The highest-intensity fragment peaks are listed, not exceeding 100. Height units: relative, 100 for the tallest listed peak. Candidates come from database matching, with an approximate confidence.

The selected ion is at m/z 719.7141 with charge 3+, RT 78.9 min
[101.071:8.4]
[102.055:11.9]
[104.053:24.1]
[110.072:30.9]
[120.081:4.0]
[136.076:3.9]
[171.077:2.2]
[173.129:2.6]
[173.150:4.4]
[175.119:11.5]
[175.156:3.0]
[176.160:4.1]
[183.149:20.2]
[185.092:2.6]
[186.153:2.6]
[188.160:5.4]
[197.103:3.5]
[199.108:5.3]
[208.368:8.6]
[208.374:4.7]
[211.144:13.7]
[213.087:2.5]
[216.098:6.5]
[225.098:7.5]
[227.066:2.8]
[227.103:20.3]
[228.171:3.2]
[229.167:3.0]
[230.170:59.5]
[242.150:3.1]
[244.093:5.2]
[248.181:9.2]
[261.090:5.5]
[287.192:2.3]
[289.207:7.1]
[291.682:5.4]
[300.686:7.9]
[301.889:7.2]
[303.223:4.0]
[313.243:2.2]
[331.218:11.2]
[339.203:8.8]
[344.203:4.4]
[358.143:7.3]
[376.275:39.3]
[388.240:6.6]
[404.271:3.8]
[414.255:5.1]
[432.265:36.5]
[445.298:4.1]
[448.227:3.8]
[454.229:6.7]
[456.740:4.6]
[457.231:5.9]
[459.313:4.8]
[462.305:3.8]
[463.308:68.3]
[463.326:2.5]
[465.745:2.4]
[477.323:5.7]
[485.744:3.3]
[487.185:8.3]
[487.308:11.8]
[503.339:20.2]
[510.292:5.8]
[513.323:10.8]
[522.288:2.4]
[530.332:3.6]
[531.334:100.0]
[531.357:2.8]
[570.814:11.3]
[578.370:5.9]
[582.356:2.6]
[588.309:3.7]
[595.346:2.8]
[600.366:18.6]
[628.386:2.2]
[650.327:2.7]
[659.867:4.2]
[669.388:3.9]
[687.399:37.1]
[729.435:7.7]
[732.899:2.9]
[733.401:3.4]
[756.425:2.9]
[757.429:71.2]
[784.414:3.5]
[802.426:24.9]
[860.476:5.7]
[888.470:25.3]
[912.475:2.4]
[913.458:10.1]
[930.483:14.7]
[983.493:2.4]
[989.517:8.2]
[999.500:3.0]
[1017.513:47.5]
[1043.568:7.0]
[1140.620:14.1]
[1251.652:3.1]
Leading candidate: [TMT6plex]-TTVPEMEPLQDSHSK[TMT6plex]
Conf.: 0.99
Mass error: +0.7 ppm | Matched intensity: 83% | Bonds covered: 14 of 14 | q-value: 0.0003 | Measured neutral mass: 2156.120 Da
Peak identities:
* 101.07 = immonium Q
* 102.06 = immonium E
* 104.05 = immonium M
* 110.07 = immonium H
* 183.15 = internal PL-CO
* 197.10 = internal SH-CO
* 199.11 = internal PE-CO
* 211.14 = internal PL
* 216.10 = internal QD-CO
* 225.10 = internal SH
* 227.10 = internal PE
* 230.17 = cleaved tag
* 242.15 = internal LQ
* 244.09 = internal QD
* 261.09 = internal EM
* 291.68 = y3-H2O++
* 300.69 = y3++
* 303.22 = a1+
* 331.22 = b1+
* 339.20 = internal PLQ
* 344.20 = y4++
* 358.14 = internal PEM
* 376.28 = y1+
* 404.27 = a2+
* 414.26 = b2-H2O+
* 432.27 = b2+
* 445.30 = y2-H2O+
* 454.23 = internal PLQD
* 456.74 = y6-H2O++
* 457.23 = y6-NH3++
* 463.31 = y2+
* 465.75 = y6++
* 487.19 = internal PEME
* 503.34 = a3+
* 513.32 = b3-H2O+
* 522.29 = y7++
* 531.33 = b3+
* 570.81 = y8++
* 582.36 = y3-H2O+
* 600.37 = y3+
* 628.39 = b4+
* 669.39 = y4-H2O+
* 687.40 = y4+
* 729.44 = a5+
* 757.43 = b5+
* 784.41 = y5-H2O+
* 802.43 = y5+
* 860.48 = a6+
* 888.47 = b6+
* 912.48 = y6-H2O+
* 913.46 = y6-NH3+
* 930.48 = y6+
* 989.52 = a7+
* 999.50 = b7-H2O+
* 1017.51 = b7+
* 1043.57 = y7+
* 1140.62 = y8+
* 1251.65 = y9-H2O+

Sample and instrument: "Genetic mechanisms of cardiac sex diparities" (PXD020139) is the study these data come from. Species: Mus musculus. Sample conditions: material: heart; mixed conditions: sexes and strains or genotypes in one TMT set; fraction: 3. Digestion: trypsin. Acquisition: HCD on Q Exactive HF.